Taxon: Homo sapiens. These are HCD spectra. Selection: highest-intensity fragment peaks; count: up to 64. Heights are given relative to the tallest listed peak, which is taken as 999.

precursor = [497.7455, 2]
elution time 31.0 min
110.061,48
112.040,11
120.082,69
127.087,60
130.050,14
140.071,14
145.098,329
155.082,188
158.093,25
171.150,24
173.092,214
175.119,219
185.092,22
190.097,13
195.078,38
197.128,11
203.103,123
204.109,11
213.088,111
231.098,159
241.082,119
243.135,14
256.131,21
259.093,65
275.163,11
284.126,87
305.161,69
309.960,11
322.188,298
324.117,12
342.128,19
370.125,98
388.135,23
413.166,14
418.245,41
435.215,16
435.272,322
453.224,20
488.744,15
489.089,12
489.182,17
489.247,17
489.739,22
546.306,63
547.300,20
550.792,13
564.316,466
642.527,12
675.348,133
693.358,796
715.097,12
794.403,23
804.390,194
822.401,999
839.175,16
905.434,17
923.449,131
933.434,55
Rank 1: ATEEELFR
Assignment confidence: almost certain, 99%
Elemental formula: C43H67N11O16; Theoretical neutral mass: 993.4767 Da; Precursor error: -0.3 ppm; Matched intensity: 91%; Bond coverage: 7 of 7; Source protein: Probable imidazolonepropionase (AMDHD1, Q96NU7); Protein's organism: Homo sapiens; Observed mass: 993.476 Da
Assignments: 175.119 -> y1; 322.188 -> y2; 435.272 -> y3; 564.316 -> y4; 693.358 -> y5; 822.401 -> y6; 923.449 -> y7; 173.092 -> b2; 158.093 -> y1-NH3; 305.161 -> y2-NH3; 418.245 -> y3-NH3; 546.306 -> y4-H2O; 675.348 -> y5-H2O; 804.390 -> y6-H2O; 905.434 -> y7-H2O; 453.224 -> y7-H2O 2+; 155.082 -> b2-H2O; 284.126 -> b3-H2O; 413.166 -> b4-H2O; 145.098 -> a2; 488.744 -> parent-H2O 2+; 203.103 -> internal TE-CO; 213.088 -> internal TE-H2O; 231.098 -> internal TE; 241.082 -> internal EE-H2O; 243.135 -> internal EL; 259.093 -> internal EE; 370.125 -> internal EEE-H2O; 388.135 -> internal EEE; 489.182 -> internal TEEE; 120.082 -> imm. F; 489.247 -> parent-H2O 2+ M+1